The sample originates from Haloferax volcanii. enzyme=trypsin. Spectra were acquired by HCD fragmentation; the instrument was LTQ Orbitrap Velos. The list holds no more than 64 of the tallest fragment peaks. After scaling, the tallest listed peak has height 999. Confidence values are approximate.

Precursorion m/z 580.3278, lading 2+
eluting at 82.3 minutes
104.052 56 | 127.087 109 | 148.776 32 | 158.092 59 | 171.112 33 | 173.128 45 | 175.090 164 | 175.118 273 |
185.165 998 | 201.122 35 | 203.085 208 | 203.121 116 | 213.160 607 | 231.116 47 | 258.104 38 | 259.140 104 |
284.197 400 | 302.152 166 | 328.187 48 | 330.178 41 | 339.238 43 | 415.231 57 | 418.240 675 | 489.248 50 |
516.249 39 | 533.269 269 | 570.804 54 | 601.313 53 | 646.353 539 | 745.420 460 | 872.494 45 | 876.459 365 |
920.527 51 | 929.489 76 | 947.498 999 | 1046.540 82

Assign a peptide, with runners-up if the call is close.
LVAMVLDAATR
Posterior probability: 0.99

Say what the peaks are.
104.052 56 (M immonium) | 127.087 109 (?) | 148.776 32 (?) | 158.092 59 (y1-NH3) | 171.112 33 (internal VA) | 173.128 45 (?) | 175.090 164 (internal AM-CO) | 175.118 273 (y1) |
185.165 998 (a2) | 201.122 35 (?) | 203.085 208 (internal AM) | 203.121 116 (internal MV-CO) | 213.160 607 (b2) | 231.116 47 (internal MV) | 258.104 38 (?) | 259.140 104 (y2-NH3) |
284.197 400 (b3) | 302.152 166 (internal VAM) | 328.187 48 (internal VLD) | 330.178 41 (y3-NH3) | 339.238 43 (?) | 415.231 57 (?) | 418.240 675 (y4) | 489.248 50 (?) |
516.249 39 (?) | 533.269 269 (y5) | 570.804 54 (?) | 601.313 53 (?) | 646.353 539 (y6) | 745.420 460 (y7) | 872.494 45 (?) | 876.459 365 (y8) |
920.527 51 (?) | 929.489 76 (y9-H2O) | 947.498 999 (y9) | 1046.540 82 (?)

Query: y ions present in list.
y1, y4, y5, y6, y7, y8 and y9.